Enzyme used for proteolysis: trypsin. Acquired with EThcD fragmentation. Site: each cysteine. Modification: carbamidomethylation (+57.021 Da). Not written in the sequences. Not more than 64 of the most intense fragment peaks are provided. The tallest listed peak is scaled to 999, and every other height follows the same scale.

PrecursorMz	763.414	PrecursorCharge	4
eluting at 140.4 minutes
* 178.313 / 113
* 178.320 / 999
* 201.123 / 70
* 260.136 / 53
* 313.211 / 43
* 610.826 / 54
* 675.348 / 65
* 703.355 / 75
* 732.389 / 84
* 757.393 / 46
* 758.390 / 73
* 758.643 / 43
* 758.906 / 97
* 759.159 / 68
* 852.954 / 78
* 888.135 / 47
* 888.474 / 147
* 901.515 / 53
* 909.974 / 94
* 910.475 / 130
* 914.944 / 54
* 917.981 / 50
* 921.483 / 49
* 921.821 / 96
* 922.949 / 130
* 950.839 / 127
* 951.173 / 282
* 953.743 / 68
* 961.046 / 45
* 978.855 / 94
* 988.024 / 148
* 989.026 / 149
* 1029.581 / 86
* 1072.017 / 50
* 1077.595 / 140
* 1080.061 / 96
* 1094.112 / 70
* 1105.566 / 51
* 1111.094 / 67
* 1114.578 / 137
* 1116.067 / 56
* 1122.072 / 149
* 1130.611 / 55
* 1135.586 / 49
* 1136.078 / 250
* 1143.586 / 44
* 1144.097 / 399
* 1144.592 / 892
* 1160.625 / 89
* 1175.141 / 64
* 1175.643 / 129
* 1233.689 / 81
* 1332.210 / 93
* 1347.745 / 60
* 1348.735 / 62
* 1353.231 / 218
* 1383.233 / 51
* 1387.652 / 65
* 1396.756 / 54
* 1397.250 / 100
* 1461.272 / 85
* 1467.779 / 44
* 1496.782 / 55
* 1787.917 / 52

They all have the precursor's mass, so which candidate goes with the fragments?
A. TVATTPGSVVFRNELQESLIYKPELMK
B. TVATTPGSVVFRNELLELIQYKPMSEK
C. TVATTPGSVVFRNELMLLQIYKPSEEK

Choose B, TVATTPGSVVFRNELLELIQYKPMSEK. Matched b, y, c and z ion counts: 15 for A, 23 for B and 20 for C.

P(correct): 99%
Interpreted peaks: 951.17: y25^3+ iso1, 1353.23: c24^2+, 988.02: z16^2+, 1077.60: c11, 910.48: z15^2+ iso1, 1175.64: c21^2+ iso1, 950.84: y25^3+, 1397.25: c25^2+ iso1, 758.91: precursor-H2O^4+, 921.82: z24^3+, 909.97: z15^2+, 1160.63: z19^2+, 1029.58: c19^2+, 1461.27: c26^2+, 732.39: c8, 1233.69: c12, 852.95: z14^2+, 703.36: z6, 201.12: b2, 759.16: precursor-NH3^4+, 1111.09: z18^2+, 675.35: z11^2+, 1175.14: c21^2+, 1347.75: c13, 1396.76: c25^2+, 610.83: z10^2+, 260.14: z2, 1105.57: y9-H2O, 917.98: y15^2+, 888.14: z23^3+